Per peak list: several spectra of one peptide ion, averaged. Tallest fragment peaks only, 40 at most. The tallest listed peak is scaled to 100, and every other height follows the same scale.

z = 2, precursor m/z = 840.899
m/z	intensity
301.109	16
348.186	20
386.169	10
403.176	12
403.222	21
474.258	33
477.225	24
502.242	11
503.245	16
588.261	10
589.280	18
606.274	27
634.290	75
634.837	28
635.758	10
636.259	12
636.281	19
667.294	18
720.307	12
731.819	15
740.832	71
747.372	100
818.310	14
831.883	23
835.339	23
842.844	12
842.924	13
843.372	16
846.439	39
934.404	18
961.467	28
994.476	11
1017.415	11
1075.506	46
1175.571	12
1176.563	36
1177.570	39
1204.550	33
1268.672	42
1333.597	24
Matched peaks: 348.186 (b3), 403.222 (y3), 474.258 (y4), 477.225 (b4), 588.261 (b5-H2O), 606.274 (b5), 634.290 (y5), 667.294 (y11^2), 720.307 (b6), 731.819 (y12-H2O^2), 740.832 (y12^2), 747.372 (y6), 818.310 (b7-NH3), 831.883 (parent-H2O^2), 835.339 (b7), 846.439 (y7), 934.404 (b8), 961.467 (y8), 1075.506 (y9), 1204.550 (y10), 1333.597 (y11)
Candidate: SIFEENDVIC[Carbamidomethyl]AEVR
Posterior probability: 99%
Lower-ranked matches: none
Molecular formula: C71H113N19O26S
Intensity explained: 66%
Backbone bonds with an ion: 10 of 13

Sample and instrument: Derived from Zea mays. How were the ions fragmented? By CID.